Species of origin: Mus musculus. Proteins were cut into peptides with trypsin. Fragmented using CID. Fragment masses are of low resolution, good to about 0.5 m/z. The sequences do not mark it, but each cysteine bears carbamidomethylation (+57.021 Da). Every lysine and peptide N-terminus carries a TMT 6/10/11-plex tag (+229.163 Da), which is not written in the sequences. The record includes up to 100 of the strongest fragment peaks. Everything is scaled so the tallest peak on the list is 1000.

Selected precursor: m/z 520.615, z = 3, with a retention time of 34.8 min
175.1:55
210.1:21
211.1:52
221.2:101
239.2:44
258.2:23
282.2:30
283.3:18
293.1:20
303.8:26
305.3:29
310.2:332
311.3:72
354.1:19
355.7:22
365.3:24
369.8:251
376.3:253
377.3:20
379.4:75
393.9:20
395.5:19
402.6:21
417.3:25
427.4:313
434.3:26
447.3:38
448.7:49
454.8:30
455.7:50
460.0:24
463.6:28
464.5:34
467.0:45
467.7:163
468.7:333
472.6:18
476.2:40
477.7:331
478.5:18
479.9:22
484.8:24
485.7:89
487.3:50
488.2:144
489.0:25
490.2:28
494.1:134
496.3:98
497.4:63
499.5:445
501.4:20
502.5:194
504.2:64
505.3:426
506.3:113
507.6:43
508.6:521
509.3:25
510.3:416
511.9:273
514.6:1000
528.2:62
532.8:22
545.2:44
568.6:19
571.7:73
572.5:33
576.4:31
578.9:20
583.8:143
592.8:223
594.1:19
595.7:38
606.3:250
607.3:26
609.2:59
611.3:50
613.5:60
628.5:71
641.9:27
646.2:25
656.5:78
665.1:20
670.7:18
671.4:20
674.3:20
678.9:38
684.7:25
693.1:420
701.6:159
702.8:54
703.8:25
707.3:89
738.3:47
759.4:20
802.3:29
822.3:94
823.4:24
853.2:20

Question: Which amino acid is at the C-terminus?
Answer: K, that is, lysine.

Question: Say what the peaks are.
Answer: {"y1 +K": 376.3, "y2 +E": 505.3, "y3 +T": 606.3, "y4 +T": 707.3, "y5 +D": 822.3, "b2 +EH": 496.3, "b4 +LE": 738.3, "b4++": 369.8, "b5++ +D": 427.4, "b6++ +T": 477.7, "y2-NH3": 488.2, "b6-H2O++": 468.7, "b8-H2O++": 583.8, "y6-NH3++ or y6-H2O++": 467.7, "p-H2O+++": 514.6, "y1 isotope": 377.3, "y2-NH3 isotope": 489.0, "y2 isotope": 506.3, "y3 isotope": 607.3, "y5 isotope": 823.4}

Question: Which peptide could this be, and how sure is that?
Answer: EHLEDTTEK
Confidence in the match: 99%
Also possible: none in contention

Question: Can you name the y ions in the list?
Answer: y1, y2, y3, y4 and y5.

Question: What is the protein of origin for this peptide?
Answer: HAUS augmin-like complex subunit 7 (Haus7, Q8BKT8), residues 151 to 159.

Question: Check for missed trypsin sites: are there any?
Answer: No missed cleavages.